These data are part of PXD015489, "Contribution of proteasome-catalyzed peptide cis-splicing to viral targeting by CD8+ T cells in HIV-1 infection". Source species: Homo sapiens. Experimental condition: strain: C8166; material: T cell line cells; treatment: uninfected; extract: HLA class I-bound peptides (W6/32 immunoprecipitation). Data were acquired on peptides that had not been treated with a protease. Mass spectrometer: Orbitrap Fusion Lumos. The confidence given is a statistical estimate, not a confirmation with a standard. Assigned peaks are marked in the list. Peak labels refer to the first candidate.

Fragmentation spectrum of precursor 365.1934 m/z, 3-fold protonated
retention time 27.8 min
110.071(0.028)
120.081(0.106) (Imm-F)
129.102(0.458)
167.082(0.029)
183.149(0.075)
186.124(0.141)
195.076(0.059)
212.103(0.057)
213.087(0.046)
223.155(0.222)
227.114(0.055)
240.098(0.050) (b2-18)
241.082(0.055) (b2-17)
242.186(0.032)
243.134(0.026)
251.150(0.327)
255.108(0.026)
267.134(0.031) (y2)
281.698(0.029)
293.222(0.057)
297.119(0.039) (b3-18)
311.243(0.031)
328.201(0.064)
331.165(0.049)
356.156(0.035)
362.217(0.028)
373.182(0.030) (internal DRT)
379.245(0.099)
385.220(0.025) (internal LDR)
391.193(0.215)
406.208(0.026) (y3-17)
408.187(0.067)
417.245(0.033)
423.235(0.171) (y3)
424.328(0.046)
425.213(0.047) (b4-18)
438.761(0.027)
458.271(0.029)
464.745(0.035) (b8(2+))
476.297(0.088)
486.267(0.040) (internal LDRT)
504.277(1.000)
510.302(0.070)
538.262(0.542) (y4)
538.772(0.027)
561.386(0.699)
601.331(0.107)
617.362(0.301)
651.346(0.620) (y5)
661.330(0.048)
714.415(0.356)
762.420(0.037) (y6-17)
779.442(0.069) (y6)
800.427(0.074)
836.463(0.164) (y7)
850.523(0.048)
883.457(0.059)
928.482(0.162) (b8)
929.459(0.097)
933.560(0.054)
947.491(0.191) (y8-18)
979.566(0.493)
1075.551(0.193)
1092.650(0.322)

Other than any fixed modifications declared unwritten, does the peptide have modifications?
No modifications to list.

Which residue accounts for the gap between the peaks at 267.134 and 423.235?
The residue matching the gap of 156.101 is arginine (R), residue mass 156.101.

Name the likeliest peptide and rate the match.
QEGKLDRTF
Est. probability: 0.99
Apparently also in the isolation window: HLKPISREL, charge 3, m/z 364.89; its peaks: b2 251.150, b3 379.245, y3 417.245, b4 476.297, y4 504.277, y5 617.362, y6 714.415